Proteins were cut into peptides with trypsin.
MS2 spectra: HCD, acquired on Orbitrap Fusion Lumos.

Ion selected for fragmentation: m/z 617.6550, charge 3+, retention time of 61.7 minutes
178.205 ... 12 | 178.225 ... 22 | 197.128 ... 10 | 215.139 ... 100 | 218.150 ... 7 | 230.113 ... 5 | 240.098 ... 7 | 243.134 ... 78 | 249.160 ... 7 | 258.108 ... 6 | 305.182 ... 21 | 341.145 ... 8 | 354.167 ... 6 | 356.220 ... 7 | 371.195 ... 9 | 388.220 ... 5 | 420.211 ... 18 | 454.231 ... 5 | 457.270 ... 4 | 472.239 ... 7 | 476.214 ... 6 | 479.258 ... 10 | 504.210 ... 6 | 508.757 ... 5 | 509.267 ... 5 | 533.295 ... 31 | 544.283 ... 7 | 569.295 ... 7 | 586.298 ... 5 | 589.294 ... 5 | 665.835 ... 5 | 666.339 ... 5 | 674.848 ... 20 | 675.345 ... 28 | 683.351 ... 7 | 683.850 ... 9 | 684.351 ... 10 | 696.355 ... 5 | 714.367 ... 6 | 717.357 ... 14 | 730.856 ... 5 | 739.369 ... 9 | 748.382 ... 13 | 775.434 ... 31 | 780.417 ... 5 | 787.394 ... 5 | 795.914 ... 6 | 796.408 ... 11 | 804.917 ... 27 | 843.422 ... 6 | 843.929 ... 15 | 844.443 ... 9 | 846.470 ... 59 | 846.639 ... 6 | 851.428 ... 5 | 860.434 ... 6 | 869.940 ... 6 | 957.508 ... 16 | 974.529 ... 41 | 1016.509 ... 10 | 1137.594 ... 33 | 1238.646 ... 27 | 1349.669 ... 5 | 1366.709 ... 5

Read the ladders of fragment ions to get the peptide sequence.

From precursor m/z 617.6550 and charge 3+, the neutral mass comes to 1849.943 Da.

y ions read from the C-terminal end; the starting point is water plus a proton (19.018):
y2 218.150: +199.132 = a mass that would fit A + K
y3 305.182: +87.032 = S
y4 420.211: +115.029 = D
y5 533.295: +113.084 = L/I
y? 775.434: +242.139 = a mass that would fit E + L/I, or K + N
y? 846.470: +71.036 = A
y? 974.529: +128.059 = Q
y? 1137.594: +163.065 = Y
y? 1238.646: +101.052 = T
y? 1366.709: +128.063 = Q
Beyond the last y ion, up to the whole peptide (MH+): 484.24 = an unresolved gap

With a proton (1.007) as the starting point, the b ladder from the N-terminus reads:
b2 243.134: +242.127 = a mass that would fit E + L/I, or K + N
b3 356.220: +113.086 = L/I
b? 714.367: +358.147 = an unresolved gap

Across the two ladders, b 356.220 to the complement of y 1366.709: 129.03 = E

So far the sequence reads (242.127 Da)LEQTYQA(242.139 Da)LDS(199.132 Da), with masses in place of the unread parts. Any L could be I.

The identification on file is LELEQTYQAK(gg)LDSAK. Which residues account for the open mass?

242.127 = LE (calculated 242.127)
242.139 = K(gg) (calculated 242.138)
199.132 = AK (calculated 199.132)
The whole peptide comes to 1849.942 Da, against 1849.943 measured.

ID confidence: near certain
Peaks accounted for: [(218.150, "y2 +AK"), (305.182, "y3 +S"), (420.211, "y4 +D"), (533.295, "y5 +L"), (775.434, "y6 +K(gg)"), (388.220, "y6^2"), (846.470, "y7 +A"), (974.529, "y8 +Q"), (1137.594, "y9 +Y"), (569.295, "y9^2"), (1238.646, "y10 +T"), (1366.709, "y11 +Q"), (683.850, "y11^2"), (748.382, "y12^2 +E"), (804.917, "y13^2 +L"), (243.134, "b2 +LE"), (356.220, "b3 +L"), (714.367, "b6 +EQT"), (957.508, "y8-NH3"), (479.258, "y8-NH3^2"), (1349.669, "y11-NH3"), (674.848, "y11-H2O^2"), (675.345, "y11-NH3^2"), (739.369, "y12-H2O^2"), (795.914, "y13-H2O^2"), (796.408, "y13-NH3^2"), (860.434, "y14-H2O^2"), (696.355, "b6-H2O"), (843.929, "b14-H2O^2"), (215.139, "a2"), (230.113, "int. QT"), (240.098, "int. EQ-H2O"), (258.108, "int. EQ"), (371.195, "int. LEQ"), (472.239, "int. LEQT"), (684.351, "y11^2 isotope")]